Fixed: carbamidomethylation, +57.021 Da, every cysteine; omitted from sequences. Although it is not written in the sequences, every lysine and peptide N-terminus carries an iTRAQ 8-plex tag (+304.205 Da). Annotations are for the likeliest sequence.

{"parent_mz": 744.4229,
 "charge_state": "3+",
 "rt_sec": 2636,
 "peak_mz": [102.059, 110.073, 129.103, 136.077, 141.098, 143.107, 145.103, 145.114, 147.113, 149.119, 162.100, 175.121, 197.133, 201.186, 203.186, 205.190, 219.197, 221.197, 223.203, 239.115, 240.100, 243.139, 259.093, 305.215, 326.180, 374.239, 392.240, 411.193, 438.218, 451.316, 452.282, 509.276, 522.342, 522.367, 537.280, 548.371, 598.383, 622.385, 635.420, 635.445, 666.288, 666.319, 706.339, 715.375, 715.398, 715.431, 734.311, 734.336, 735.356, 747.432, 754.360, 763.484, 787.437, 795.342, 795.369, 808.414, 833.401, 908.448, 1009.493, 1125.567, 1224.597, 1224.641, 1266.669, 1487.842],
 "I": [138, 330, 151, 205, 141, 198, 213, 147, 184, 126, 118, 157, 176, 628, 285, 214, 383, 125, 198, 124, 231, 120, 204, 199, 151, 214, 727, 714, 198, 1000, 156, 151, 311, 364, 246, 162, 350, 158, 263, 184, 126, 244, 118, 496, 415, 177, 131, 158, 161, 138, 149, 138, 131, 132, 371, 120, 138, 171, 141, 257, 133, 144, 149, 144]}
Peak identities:
- 451.316: y1
- 635.445: y3
- 763.484: y4
- 392.240: b1
- 715.398: b4
- 1125.567: b8
- 1224.641: b9
Peptide call: SPPEPPTDVLMQLAK
Confidence: very strong
Mods: only the fixed ones; Formula: C86[13C]14H167N23[15N]2O29S; Error: -1.1 ppm; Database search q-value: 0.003; Protein's organism: Felis catus

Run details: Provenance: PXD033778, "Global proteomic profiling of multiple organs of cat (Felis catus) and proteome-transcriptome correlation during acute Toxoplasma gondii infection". Organism: Felis catus. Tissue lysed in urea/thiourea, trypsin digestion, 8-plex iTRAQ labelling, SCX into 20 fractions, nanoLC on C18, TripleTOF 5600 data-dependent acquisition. Sample details: time: 7 days post-infection. Proteolysis: trypsin. Spectra were acquired on TripleTOF 5600.